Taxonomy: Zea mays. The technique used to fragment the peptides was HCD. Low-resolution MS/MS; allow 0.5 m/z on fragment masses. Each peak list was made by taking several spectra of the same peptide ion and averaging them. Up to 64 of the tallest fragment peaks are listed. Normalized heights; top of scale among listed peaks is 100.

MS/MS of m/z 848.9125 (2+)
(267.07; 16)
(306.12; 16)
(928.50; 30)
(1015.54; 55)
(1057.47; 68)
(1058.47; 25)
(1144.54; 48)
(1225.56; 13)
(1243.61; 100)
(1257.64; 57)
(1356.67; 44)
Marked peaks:
- y10, 1243.61
- y9, 1057.47
- y11, 1356.67
- y9 M+1, 1058.47
- y10-H2O, 1225.56
Putative peptide: NPELWTDVLSEHEK (toss-up, 60%)